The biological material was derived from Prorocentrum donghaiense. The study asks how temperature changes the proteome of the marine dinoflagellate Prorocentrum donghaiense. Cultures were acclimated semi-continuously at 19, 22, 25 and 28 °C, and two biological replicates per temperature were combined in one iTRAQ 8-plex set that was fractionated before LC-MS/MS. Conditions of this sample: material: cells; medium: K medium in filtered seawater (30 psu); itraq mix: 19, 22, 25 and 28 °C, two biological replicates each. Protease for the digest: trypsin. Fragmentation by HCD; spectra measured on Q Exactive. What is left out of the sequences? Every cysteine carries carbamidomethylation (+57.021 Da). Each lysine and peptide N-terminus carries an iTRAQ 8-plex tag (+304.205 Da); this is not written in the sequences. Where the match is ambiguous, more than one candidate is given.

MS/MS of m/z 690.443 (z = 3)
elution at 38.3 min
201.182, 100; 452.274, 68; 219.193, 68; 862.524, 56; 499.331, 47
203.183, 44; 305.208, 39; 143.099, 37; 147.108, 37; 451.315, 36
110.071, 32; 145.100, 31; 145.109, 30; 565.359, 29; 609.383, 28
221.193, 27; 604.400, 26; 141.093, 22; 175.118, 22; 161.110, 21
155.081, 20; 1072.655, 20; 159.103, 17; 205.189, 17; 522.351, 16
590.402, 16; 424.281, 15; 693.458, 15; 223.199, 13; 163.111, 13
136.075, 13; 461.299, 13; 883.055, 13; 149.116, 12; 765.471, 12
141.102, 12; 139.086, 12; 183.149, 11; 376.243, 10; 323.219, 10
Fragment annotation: 305.21 (intact tag), 424.28 (a1), 451.32 (y1), 452.27 (b1), 499.33 (b3++), 522.35 (y2), 565.36 (b2), 604.40 (b5++), 609.38 (y3), 765.47 (y5), 862.52 (y6), 1072.66 (y8)
Suggested sequence: FIKPLPGVSAK
P(correct): 99%
Chemical formula: C77[13C]21H165N22[15N]3O22
Calculated mass: 2068.3177 Da
Intensity explained: 36%
Bond coverage: 8 of 10
Protein match: Peridinin-chlorophyll a-binding protein (PCP, A0A2U8YM09)
Protein positions: 244-254
Precursor neutral mass: 2068.307 Da
Residues whose order the peaks leave open: P4-L5, G7-V8